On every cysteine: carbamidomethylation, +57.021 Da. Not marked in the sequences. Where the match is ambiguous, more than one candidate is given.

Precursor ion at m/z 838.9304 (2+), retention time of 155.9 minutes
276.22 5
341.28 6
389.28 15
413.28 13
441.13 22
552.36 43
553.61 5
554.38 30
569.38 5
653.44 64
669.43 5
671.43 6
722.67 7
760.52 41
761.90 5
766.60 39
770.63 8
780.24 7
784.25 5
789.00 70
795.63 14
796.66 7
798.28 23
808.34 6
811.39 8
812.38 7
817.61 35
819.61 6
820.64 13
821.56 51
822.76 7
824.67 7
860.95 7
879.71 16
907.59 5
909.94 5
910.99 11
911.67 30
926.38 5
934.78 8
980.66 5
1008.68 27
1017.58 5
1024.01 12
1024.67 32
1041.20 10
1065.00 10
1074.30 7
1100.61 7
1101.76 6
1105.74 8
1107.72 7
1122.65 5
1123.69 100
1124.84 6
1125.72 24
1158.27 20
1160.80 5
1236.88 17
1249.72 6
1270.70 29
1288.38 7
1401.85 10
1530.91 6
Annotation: 276.22 = y2 +EK, 389.28 = y3 +I, 552.36 = y4 +Y, 653.44 = y5 +T, 766.60 = y6 +I, 879.71 = y7 +L, 1008.68 = y8 +E, 1123.69 = y9 +D, 1236.88 = y10 +L, 760.52 = y12^2 +PW, 789.00 = y13^2 +G, 441.13 = b4, 554.38 = b5 +L, 669.43 = b6 +D, 798.28 = b7 +E, 911.67 = b8 +L, 1024.67 = b9 +I, 1125.72 = b10 +T, 1401.85 = b12 +YI, 1530.91 = b13 +E, 1105.74 = y9-18, 1107.72 = b10-18, 1270.70 = b11-18, 413.28 = a4, 1124.84 = y9+i
Matches: {"[Carbamyl]-GGPWLDELITYIEK": "fairly confident, 90%"}
Calculated mass: 1675.8457 Da
Mass error: +0.3 ppm
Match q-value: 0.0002
Precursor neutral mass: 1675.846 Da
Order taken from the database: P3-W4

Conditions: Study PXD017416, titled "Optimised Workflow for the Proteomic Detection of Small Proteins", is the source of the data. The sample material stems from Bacillus subtilis subsp. subtilis str. 168. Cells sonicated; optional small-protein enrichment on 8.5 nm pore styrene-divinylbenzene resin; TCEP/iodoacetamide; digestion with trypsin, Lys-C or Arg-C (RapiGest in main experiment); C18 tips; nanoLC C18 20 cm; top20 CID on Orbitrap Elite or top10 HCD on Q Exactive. Recorded for this sample: strain: 168 trp+; material: cells; extract: Lys-C digest; method: LTQ Orbitrap Elite, CID. Digestion enzyme: trypsin. Fragmentation type: CID. MS2 resolution: low (0.5 m/z tolerance).